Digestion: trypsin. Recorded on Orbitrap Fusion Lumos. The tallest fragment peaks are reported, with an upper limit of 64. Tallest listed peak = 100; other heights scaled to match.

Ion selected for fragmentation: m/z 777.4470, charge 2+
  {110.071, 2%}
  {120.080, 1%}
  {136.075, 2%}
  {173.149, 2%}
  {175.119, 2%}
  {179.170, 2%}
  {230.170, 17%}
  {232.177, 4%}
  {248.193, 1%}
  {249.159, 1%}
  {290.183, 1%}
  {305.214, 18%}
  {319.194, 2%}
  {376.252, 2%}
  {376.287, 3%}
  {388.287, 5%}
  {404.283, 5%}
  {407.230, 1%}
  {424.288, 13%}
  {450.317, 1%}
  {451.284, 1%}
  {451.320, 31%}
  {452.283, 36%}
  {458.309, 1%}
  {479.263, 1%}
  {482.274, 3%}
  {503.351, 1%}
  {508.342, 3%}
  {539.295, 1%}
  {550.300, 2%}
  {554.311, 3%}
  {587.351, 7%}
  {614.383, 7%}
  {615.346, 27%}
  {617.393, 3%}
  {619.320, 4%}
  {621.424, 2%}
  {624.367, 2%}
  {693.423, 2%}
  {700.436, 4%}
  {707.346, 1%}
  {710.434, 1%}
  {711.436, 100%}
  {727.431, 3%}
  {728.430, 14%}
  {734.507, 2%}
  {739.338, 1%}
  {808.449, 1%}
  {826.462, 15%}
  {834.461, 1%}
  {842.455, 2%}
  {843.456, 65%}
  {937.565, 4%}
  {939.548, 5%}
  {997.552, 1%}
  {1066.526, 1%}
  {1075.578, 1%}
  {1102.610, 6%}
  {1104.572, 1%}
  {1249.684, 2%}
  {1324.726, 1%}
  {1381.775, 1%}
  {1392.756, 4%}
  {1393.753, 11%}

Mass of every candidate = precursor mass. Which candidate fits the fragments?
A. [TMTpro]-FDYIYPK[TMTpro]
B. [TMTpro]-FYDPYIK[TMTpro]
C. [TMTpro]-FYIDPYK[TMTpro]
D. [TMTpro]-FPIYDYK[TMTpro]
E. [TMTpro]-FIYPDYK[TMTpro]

[TMTpro]-FYIDPYK[TMTpro], labeled C.

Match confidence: confident, 99%
Peak annotations: y1+ (451.320); y2+ (614.383); y3+ (711.436); y4+ (826.462); y5+ (939.548); y6+ (1102.610); b1+ (452.283); b2+ (615.346); b3+ (728.430); b4+ (843.456); y3-H2O+ (693.423); y4-H2O+ (808.449); a1+ (424.288); a2+ (587.351); a3+ (700.436); imm(F) (120.080); imm(Y) (136.075); intact tag (305.214)